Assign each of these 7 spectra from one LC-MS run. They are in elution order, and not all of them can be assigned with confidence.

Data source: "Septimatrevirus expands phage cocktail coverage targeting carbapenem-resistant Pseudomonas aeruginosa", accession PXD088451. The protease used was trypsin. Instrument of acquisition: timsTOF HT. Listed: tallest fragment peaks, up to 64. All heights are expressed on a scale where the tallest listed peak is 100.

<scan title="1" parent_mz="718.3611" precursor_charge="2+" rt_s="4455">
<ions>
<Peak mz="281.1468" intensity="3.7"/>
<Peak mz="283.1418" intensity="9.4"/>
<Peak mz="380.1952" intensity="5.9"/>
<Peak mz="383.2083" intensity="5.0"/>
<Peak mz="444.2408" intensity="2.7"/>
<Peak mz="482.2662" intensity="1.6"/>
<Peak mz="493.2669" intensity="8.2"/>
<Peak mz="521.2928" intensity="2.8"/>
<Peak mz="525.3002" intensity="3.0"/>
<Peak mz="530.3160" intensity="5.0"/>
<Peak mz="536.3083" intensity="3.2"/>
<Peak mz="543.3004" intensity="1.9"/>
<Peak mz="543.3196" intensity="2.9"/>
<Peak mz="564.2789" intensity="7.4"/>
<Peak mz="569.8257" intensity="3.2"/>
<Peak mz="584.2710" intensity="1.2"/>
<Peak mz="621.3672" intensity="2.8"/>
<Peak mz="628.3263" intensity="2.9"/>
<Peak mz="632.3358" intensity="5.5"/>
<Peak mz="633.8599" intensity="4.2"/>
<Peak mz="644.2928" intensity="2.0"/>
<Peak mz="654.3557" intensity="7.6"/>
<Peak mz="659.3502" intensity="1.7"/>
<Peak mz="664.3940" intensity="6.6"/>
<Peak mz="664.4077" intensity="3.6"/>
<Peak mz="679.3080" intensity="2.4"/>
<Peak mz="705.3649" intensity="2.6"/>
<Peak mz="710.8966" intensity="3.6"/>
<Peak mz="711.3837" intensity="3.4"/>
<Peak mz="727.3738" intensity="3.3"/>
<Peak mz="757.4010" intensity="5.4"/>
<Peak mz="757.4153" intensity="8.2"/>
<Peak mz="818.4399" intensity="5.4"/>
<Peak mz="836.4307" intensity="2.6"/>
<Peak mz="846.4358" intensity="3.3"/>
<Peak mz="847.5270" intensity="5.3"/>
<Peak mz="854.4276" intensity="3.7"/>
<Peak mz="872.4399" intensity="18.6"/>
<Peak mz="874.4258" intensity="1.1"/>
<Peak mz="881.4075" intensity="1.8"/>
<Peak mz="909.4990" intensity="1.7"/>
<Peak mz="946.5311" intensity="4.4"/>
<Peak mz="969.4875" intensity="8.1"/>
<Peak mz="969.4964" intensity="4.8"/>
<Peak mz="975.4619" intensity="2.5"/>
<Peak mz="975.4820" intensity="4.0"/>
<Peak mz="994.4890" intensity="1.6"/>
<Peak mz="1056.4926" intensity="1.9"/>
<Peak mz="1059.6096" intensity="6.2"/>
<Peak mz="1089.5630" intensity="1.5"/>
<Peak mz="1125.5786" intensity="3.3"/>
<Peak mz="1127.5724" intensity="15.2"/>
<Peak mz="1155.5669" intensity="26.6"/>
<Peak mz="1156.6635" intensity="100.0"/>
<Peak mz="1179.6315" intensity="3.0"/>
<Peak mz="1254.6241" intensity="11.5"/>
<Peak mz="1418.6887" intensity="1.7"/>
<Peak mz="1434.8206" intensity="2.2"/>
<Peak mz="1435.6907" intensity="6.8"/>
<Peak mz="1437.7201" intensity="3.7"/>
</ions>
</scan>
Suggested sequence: TKVDVDVDPWVY
Assignment confidence: almost certain
Molecular formula: C67H98N14O21
Interpreted peaks: 1155.5669 -> b(10) | 872.4399 -> b(8) | 1127.5724 -> a(10) | 1254.6241 -> b(11) | 757.4153 -> b(7) | 969.4875 -> b(9) | 564.2789 -> y(4) | 383.2083 -> internal PWV | 854.4276 -> b(8)-H2O | 281.1468 -> y(2) | 525.3002 -> b(5)-H2O | 543.3196 -> b(5) | 444.2408 -> b(4) | 679.3080 -> y(5)

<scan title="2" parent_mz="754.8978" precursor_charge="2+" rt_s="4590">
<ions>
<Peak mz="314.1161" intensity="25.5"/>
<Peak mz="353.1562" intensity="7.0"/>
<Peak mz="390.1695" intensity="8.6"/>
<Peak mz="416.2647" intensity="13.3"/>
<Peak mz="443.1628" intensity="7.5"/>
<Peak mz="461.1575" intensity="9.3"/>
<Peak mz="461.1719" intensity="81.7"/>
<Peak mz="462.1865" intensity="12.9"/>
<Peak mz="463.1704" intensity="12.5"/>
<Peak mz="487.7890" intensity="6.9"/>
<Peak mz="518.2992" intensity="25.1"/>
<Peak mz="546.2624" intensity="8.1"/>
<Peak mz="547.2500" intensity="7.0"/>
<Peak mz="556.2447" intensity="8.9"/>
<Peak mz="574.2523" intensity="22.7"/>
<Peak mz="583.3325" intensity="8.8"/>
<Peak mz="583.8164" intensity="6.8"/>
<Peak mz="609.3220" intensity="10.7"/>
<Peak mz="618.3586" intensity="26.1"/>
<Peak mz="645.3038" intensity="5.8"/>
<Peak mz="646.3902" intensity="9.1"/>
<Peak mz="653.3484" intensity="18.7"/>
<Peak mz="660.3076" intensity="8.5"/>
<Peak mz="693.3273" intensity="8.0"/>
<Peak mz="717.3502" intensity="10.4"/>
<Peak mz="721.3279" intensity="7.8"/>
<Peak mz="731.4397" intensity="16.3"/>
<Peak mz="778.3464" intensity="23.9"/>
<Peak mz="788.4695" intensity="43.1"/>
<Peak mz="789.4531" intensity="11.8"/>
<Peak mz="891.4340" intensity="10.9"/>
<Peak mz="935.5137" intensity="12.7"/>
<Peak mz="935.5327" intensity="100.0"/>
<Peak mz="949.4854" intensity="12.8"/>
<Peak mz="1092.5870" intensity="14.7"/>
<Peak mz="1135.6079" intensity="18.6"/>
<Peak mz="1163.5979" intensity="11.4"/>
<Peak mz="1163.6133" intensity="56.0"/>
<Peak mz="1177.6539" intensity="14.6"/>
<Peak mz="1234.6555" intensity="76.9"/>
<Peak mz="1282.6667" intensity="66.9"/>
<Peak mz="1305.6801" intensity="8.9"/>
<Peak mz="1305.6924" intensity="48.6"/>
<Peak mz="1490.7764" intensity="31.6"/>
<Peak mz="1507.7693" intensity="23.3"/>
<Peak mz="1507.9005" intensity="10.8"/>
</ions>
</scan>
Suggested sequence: [Formyl]-ATMEIFGLTTQLR
Assignment confidence: about even
Competing matches: AT[Formyl]MEIFGLTTQLR (less likely)
These differ only in where the modification sits.
Interpreted peaks, assuming the first: 935.5327 -> y(8) | 461.1719 -> b(4) | 788.4695 -> y(7) | 618.3586 -> y(5) | 314.1161 -> b(3)-H2O | 778.3464 -> b(7) | 574.2523 -> b(5) | 731.4397 -> y(6) | 1177.6539 -> y(10) | 416.2647 -> y(3) | 891.4340 -> b(8) | 556.2447 -> b(5)-H2O | 546.2624 -> a(5) | 693.3273 -> a(6) | 721.3279 -> b(6) | 443.1628 -> b(4)-H2O

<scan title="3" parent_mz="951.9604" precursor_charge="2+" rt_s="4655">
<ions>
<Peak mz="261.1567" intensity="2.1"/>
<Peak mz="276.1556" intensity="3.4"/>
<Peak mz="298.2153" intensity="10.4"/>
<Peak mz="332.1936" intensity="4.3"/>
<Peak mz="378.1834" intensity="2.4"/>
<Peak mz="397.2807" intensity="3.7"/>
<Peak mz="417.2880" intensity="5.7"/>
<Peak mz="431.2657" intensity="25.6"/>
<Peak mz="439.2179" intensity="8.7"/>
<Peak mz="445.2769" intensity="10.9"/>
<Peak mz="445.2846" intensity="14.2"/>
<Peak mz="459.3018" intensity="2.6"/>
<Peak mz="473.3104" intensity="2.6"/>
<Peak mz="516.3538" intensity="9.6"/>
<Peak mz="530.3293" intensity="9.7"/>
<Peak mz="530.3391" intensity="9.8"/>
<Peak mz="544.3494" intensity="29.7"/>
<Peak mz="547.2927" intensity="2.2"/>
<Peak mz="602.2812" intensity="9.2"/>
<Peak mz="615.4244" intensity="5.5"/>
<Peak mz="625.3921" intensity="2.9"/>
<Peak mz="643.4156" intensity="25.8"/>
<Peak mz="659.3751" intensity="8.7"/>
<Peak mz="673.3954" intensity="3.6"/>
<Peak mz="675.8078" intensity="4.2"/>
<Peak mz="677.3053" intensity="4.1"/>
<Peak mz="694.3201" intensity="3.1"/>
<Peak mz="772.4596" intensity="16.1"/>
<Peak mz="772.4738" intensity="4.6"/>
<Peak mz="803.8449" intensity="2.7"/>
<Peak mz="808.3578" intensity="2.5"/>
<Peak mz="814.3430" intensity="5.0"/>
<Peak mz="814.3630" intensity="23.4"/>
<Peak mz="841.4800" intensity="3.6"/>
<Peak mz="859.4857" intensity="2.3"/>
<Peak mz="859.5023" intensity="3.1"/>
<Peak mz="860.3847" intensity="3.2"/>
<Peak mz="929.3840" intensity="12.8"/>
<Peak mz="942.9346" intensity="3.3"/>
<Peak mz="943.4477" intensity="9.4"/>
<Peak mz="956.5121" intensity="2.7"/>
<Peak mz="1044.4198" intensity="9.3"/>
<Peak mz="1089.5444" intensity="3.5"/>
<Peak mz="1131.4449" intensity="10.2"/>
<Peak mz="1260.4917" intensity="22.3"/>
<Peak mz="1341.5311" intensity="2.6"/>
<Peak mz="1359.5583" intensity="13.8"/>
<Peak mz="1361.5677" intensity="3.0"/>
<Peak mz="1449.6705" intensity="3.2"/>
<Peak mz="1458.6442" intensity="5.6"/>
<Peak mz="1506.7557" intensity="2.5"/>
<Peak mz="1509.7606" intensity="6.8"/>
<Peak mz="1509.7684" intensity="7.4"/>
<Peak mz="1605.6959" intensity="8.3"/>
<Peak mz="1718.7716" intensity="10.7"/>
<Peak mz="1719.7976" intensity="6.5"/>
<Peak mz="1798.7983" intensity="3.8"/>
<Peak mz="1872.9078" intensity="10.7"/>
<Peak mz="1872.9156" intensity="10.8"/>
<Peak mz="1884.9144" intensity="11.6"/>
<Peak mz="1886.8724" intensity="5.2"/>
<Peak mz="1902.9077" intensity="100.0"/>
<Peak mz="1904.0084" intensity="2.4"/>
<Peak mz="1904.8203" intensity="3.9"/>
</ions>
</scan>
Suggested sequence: IALFVVESDDPDYYEK
Assignment confidence: almost certain
Molecular formula: C88H127N17O30
Interpreted peaks: 1902.9077 -> prec | 544.3494 -> b(5) | 643.4156 -> b(6) | 431.2657 -> internal ALFV | 814.3630 -> y(6) | 1260.4917 -> y(10) | 772.4596 -> b(7) | 445.2846 -> b(4) | 1359.5583 -> y(11) | 929.3840 -> y(7) | 1718.7716 -> y(14) | 298.2153 -> b(3) | 1131.4449 -> y(9) | 516.3538 -> a(5) | 943.4477 -> prec-NH3^2 | 1044.4198 -> y(8) | 602.2812 -> y(4) | 439.2179 -> y(3) | 1605.6959 -> y(13) | 417.2880 -> a(4) | 615.4244 -> a(6) | 841.4800 -> b(8)-H2O | 1089.5444 -> b(10) | 276.1556 -> y(2) | 956.5121 -> b(9)-H2O | 859.4857 -> b(8)

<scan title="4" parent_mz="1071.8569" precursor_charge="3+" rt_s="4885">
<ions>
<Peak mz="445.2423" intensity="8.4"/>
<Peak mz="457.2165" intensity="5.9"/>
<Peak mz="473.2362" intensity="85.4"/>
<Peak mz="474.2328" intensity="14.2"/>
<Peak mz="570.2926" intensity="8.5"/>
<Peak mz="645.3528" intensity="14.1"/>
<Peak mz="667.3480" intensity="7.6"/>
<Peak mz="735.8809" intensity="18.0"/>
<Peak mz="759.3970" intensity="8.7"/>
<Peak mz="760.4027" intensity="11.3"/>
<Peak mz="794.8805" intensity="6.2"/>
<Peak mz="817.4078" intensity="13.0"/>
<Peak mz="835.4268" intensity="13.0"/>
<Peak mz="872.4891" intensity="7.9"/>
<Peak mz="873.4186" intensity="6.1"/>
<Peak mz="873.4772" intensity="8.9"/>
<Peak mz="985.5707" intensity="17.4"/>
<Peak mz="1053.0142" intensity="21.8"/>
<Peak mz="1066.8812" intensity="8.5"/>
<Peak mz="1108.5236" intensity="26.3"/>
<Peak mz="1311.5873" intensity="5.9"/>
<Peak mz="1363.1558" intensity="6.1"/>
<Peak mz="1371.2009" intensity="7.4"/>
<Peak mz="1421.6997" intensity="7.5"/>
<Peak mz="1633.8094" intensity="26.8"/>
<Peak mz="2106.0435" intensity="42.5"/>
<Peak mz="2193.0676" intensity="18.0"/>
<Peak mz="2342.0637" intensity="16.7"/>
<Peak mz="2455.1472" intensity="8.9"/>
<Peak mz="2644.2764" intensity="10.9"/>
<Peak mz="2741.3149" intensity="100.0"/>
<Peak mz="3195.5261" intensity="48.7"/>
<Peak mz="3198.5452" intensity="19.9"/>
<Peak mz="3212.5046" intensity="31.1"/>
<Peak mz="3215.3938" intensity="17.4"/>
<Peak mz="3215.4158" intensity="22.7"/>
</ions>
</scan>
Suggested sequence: SGTQVPPPADASPGGNFYGGGNAEILNLDEIR
Assignment confidence: highly likely
Molecular formula: C139H213N39O49
Interpreted peaks: 2741.3149 -> y(27) | 473.2362 -> b(5) | 2106.0435 -> y(20) | 1633.8094 -> y(15) | 1108.5236 -> b(12) | 735.8809 -> y(14)^2 | 2193.0676 -> y(21) | 985.5707 -> y(8) | 2342.0637 -> b(25) | 645.3528 -> y(5) | 817.4078 -> y(15)^2 | 835.4268 -> b(9) | 2644.2764 -> y(26) | 2455.1472 -> b(26) | 759.3970 -> y(6) | 570.2926 -> b(6) | 445.2423 -> a(5) | 872.4891 -> y(7) | 667.3480 -> b(7)

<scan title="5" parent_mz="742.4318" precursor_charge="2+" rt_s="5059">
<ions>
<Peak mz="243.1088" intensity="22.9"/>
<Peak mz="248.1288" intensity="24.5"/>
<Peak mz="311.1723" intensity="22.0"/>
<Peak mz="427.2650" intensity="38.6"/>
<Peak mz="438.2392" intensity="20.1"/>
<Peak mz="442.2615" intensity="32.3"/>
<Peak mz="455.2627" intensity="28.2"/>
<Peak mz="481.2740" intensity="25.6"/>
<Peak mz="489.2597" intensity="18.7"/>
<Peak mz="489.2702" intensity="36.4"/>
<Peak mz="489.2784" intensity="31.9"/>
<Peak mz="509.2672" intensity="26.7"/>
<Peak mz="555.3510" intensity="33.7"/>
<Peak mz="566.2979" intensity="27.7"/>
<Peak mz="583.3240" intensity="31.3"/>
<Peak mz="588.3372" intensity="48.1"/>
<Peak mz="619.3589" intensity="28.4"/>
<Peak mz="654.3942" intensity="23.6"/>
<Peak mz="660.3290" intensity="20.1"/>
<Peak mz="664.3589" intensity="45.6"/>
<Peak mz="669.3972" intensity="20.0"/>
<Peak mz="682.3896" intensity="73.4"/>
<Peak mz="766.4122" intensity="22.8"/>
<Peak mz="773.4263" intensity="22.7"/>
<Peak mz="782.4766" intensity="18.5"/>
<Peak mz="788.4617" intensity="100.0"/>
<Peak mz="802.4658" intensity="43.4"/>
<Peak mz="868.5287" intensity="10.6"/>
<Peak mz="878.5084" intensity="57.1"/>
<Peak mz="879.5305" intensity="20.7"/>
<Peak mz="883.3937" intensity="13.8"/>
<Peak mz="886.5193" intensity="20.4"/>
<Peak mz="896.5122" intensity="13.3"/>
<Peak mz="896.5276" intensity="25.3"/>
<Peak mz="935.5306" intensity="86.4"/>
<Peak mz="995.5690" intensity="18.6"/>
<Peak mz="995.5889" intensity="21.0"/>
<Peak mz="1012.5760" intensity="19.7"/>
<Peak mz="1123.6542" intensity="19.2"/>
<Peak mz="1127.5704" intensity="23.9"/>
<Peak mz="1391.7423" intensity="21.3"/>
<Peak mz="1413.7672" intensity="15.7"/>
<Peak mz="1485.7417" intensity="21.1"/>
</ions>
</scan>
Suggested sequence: AGNLVAGVTIVQLTQ
Assignment confidence: almost certain
Molecular formula: C65H114N18O21
Interpreted peaks: 682.3896 -> b(8) | 878.5084 -> b(10)-H2O | 588.3372 -> y(5) | 802.4658 -> y(7) | 427.2650 -> a(5) | 489.2702 -> y(4) | 583.3240 -> b(7) | 455.2627 -> b(5) | 566.2979 -> b(7)-NH3 | 509.2672 -> b(6)-NH3 | 896.5276 -> b(10) | 248.1288 -> y(2) | 654.3942 -> a(8) | 243.1088 -> b(3) | 766.4122 -> b(9)-NH3 | 995.5889 -> b(11) | 438.2392 -> b(5)-NH3 | 1012.5760 -> y(10)-NH3 | 1123.6542 -> b(12) | 868.5287 -> a(10)

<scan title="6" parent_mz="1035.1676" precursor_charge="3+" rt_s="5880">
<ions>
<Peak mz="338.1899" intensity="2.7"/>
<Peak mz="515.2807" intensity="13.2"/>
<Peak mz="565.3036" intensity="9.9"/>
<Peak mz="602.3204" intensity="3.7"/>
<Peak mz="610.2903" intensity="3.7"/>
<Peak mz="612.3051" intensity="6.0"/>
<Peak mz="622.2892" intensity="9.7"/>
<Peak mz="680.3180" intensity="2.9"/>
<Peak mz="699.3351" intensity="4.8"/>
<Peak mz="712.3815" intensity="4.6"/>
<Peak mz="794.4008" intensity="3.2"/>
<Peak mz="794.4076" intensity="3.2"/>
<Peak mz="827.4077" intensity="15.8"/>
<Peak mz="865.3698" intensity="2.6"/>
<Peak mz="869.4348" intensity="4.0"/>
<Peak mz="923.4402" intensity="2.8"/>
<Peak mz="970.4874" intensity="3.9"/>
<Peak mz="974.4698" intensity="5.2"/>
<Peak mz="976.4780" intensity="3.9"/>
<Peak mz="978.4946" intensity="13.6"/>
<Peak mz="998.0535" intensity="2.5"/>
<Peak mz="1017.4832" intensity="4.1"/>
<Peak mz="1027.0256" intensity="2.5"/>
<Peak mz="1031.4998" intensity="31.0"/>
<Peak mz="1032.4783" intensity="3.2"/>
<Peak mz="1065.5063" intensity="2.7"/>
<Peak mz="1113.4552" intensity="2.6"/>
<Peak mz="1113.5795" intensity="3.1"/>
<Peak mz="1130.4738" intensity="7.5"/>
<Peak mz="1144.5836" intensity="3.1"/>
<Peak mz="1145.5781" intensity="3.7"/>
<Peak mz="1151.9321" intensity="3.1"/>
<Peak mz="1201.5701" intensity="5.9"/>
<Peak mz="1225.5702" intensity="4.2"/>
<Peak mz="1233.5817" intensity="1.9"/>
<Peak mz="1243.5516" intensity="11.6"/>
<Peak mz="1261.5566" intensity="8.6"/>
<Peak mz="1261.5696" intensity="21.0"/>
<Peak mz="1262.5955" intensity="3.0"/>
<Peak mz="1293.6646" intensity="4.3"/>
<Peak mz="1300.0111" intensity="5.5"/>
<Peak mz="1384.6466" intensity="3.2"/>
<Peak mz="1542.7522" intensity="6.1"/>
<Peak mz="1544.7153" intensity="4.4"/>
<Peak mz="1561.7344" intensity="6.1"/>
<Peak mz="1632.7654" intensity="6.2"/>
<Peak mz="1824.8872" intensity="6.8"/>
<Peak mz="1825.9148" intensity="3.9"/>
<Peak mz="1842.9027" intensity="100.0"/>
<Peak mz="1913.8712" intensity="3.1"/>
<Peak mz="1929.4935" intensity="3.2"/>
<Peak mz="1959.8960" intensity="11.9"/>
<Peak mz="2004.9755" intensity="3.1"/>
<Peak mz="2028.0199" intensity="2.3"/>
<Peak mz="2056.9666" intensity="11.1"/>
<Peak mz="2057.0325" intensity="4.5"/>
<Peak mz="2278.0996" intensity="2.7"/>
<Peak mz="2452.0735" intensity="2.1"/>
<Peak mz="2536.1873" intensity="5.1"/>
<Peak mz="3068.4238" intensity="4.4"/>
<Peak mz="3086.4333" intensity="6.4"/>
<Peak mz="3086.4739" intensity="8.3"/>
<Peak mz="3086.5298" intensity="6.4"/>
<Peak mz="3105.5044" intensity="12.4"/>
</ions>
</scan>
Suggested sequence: QYYLNSN[Deamidated]YTIPLASDQSLGFDFNIYR
Assignment confidence: less likely
Competing matches: QYYLN[Deamidated]SNYTIPLASDQSLGFDFNIYR (less likely); Q[Deamidated]YYLNSNYTIPLASDQSLGFDFNIYR (less likely)
These differ only in where the modification sits.
Interpreted peaks, assuming the first: 1842.9027 -> y(16) | 1031.4998 -> y(8) | 1261.5696 -> b(10) | 827.4077 -> y(6) | 978.4946 -> y(17)^2 | 1959.8960 -> b(17) | 1243.5516 -> b(10)-H2O | 565.3036 -> y(4) | 1130.4738 -> b(9)-H2O | 1824.8872 -> y(16)-H2O | 1632.7654 -> y(14) | 1561.7344 -> y(13) | 1542.7522 -> b(13) | 974.4698 -> y(7) | 2536.1873 -> y(22) | 712.3815 -> y(5) | 2057.0325 -> y(18) | 1544.7153 -> y(13)-NH3 | 1145.5781 -> y(9)+i | 1144.5836 -> y(9) | 1233.5817 -> a(10)

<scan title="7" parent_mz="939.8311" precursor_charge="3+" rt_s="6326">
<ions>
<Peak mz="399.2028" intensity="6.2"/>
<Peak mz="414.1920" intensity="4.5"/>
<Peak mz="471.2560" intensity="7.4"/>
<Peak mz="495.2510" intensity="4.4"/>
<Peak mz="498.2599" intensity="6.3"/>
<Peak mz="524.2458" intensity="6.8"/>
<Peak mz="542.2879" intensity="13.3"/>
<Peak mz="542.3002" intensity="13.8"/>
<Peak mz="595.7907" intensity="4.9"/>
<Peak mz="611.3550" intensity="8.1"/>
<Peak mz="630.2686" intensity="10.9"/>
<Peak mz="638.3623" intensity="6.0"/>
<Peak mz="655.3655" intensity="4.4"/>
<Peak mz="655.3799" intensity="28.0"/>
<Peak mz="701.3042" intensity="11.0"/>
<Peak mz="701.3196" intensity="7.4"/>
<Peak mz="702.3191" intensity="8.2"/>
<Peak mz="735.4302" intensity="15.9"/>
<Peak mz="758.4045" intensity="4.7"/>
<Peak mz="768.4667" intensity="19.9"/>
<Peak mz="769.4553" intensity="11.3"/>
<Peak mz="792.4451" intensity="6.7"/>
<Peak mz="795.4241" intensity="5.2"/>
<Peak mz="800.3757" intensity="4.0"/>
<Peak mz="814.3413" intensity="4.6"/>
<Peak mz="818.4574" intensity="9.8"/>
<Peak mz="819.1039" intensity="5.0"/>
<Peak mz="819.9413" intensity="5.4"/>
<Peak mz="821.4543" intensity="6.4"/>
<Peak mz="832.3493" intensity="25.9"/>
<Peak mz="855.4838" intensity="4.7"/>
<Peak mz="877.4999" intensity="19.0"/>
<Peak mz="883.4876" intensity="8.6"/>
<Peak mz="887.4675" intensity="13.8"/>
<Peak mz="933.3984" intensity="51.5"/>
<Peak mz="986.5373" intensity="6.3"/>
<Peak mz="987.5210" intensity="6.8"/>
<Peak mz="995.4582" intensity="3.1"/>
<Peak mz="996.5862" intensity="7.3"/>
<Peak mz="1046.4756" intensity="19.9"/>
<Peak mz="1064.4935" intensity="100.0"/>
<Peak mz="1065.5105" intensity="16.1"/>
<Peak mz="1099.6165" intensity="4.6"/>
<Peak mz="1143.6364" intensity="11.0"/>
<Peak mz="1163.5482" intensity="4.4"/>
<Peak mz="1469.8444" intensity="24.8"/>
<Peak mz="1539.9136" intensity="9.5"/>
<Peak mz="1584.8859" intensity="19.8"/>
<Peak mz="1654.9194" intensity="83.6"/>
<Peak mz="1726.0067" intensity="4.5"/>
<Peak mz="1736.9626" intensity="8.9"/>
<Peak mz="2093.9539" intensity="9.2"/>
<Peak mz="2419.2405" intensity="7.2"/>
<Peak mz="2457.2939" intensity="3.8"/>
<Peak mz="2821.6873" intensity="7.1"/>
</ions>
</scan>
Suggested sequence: SAIAQALLDLFLNVNAVPASSTGEAMTL
Assignment confidence: highly likely
Molecular formula: C124H205N31O41S
Interpreted peaks: 1064.4935 -> y(11) | 1654.9194 -> b(16) | 655.3799 -> b(7) | 1469.8444 -> b(14) | 768.4667 -> b(8) | 1046.4756 -> y(11)-H2O | 542.2879 -> b(6) | 1143.6364 -> b(11) | 1736.9626 -> b(17)-NH3 | 883.4876 -> b(9) | 471.2560 -> b(5) | 996.5862 -> b(10) | 638.3623 -> b(7)-NH3 | 1163.5482 -> y(12) | 2457.2939 -> y(24)-H2O